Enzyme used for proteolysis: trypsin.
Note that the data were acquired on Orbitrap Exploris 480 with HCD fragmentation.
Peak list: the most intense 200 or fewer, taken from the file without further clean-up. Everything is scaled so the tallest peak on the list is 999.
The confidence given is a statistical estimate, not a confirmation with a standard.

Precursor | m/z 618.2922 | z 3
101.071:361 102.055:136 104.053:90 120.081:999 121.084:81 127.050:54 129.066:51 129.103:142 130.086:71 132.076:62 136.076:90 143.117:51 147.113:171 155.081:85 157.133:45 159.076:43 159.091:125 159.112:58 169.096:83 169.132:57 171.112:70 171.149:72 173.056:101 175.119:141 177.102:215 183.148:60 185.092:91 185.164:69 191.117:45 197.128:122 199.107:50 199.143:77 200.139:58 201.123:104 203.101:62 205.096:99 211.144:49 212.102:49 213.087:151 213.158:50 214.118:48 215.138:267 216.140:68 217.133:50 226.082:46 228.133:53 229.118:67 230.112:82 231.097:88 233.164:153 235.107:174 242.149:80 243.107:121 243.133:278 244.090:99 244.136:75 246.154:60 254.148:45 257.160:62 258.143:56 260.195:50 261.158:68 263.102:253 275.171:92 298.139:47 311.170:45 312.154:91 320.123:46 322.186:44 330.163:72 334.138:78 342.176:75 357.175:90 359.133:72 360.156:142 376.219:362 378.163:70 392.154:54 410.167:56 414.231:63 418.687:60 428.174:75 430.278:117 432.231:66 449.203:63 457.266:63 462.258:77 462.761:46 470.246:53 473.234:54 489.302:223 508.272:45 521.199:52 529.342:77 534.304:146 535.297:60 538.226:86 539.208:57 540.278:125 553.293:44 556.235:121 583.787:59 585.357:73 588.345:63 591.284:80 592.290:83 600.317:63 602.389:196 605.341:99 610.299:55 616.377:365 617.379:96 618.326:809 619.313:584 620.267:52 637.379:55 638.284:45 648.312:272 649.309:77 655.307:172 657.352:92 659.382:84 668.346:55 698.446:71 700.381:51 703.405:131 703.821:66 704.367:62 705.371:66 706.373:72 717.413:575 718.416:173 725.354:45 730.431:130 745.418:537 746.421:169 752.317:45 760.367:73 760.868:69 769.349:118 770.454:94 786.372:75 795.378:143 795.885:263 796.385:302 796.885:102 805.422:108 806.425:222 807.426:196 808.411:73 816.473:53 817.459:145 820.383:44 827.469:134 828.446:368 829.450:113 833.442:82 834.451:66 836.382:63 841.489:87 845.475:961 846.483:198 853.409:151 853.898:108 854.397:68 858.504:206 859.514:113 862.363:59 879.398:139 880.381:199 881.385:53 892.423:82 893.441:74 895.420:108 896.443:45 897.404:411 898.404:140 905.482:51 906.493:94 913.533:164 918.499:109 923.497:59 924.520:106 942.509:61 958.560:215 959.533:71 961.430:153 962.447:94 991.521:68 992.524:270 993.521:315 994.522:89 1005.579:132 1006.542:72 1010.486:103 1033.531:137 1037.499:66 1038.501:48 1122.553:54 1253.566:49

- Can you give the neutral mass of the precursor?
  1851.855 Da; that is (m/z − 1.00728) times 3.

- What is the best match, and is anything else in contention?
  FDAIDRENPFSEWAR
Certainty: very strong

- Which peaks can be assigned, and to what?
  175.12 -> y1; 246.15 -> y2; 432.23 -> y3; 648.31 -> y5; 795.38 -> y6; 892.42 -> y7; 703.82 -> y11++; 760.37 -> y12++; 795.89 -> y13++; 853.41 -> y14++; 263.10 -> b2; 334.14 -> b3; 961.43 -> b8; 638.28 -> b11-NH3++; 235.11 -> a2; 102.06 -> imm. E; 120.08 -> imm. F; 159.09 -> imm. W; 121.08 -> imm. F isotope; 760.87 -> y12++ isotope; 796.39 -> y13++ isotope; 796.89 -> y13++ 2nd isotope
Looks chimeric with: GDGPTQVNQIQDLLTQK (3+, m/z 618.99): 147.11 -> y1; 173.06 -> b2; 275.17 -> y2; 376.22 -> y3; 428.17 -> b5; 489.30 -> y4; 556.24 -> b6; 602.39 -> y5; 655.31 -> b7; 717.41 -> y6; 769.35 -> b8; 845.48 -> y7; 897.40 -> b9; 958.56 -> y8; 1010.49 -> b10; 1253.57 -> b12